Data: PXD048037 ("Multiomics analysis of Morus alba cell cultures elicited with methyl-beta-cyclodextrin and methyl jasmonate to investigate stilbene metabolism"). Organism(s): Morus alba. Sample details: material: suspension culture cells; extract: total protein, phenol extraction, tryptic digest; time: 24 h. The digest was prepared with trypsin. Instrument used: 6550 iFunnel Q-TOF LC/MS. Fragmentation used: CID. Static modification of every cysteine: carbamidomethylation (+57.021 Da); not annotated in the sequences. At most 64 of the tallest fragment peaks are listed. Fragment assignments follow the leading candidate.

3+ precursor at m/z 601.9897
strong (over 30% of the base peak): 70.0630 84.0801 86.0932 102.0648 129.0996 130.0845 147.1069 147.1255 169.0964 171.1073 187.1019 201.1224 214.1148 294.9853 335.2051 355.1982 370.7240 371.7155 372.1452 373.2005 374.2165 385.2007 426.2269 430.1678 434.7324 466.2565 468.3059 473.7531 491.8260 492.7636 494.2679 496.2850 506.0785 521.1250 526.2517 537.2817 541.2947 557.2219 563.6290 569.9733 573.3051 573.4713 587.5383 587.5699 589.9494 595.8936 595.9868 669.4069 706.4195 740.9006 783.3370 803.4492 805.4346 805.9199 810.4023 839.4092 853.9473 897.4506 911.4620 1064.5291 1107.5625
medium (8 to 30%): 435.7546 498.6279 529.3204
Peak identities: y5 = 541.2947; y6 +K = 669.4069; y6^2 = 335.2051; y7^2 +A = 370.7240; y15^2 = 740.9006; y16^2 +E = 805.4346; y17^2 +P = 853.9473; b5 = 494.2679; b7 +VI = 706.4195; b11 = 1064.5291; y1-NH3 = 130.0845; y3-H2O = 355.1982; y4-H2O = 426.2269; y4-NH3^2 = 214.1148; b8-H2O = 803.4492; p-H2O^3 = 595.9868; imm. P = 70.0630; imm. K-NH3 = 84.0801
Proposed peptide: PPEGIVIDDGAAKPAPEK - uncertain, 55%
Measured neutral mass: 1802.947 Da